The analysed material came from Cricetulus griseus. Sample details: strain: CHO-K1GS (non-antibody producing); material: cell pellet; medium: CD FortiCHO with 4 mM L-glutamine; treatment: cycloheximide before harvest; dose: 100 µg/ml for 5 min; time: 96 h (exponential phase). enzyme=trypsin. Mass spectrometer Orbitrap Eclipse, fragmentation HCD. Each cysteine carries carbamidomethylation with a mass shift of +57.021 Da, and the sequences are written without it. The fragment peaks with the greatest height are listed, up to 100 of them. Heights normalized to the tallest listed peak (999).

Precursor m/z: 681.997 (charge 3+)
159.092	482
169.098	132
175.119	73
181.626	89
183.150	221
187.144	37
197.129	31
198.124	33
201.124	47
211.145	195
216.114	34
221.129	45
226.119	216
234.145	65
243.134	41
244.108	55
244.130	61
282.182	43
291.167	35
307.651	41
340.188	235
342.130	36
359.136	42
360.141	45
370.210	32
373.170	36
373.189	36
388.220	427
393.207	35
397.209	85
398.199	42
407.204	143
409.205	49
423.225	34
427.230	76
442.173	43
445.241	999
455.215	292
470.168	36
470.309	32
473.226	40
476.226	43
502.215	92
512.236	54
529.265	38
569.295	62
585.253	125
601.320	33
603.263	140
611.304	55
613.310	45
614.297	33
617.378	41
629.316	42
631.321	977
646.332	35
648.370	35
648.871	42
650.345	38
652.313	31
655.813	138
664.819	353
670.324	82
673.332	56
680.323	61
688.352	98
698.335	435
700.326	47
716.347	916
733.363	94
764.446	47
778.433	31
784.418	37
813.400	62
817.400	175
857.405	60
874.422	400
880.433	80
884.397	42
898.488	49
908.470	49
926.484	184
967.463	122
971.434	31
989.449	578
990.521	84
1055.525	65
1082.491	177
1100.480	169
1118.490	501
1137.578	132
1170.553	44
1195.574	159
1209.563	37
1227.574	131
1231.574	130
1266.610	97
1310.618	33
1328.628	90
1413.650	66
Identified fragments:
234.145  y2
291.167  y3
388.220  y4
445.241  y5
631.321  y6
817.400  y7
409.205  y7 2+
874.422  y8
989.449  y9
1118.490  y10
1231.574  y11
1328.628  y12
664.819  y12 2+
244.130  b2
373.170  b3
502.215  b4
603.263  b5
716.347  b6
813.400  b7
407.204  b7 2+
926.484  b8
1055.525  b9
1170.553  b10
1227.574  b11
614.297  b11 2+
1413.650  b12
370.210  y4-H2O
427.230  y5-H2O
613.310  y6-H2O
307.651  y6-NH3 2+
971.434  y9-H2O
1100.480  y10-H2O
1310.618  y12-H2O
655.813  y12-H2O 2+
226.119  b2-H2O
585.253  b5-H2O
698.335  b6-H2O
398.199  b7-H2O 2+
908.470  b8-H2O
1209.563  b11-H2O
688.352  a6
898.488  a8
183.150  LP-CO internal
211.145  LP internal
216.114  GW-CO internal
243.134  LE internal
244.108  GW internal
340.188  PLE internal
342.130  EET-H2O internal
359.136  DGW internal
360.141  EET internal
455.215  PLED internal
473.226  EETL internal
512.236  PLEDG internal
159.092  immonium W
Match: DKEETLPLEDGWWGPGSK
Reliability: 99%
Calculated mass: 2042.9585 Da
Explained intensity: 79%
Precursor neutral mass: 2042.969 Da
Order taken from the database: D1-K2, S17-K18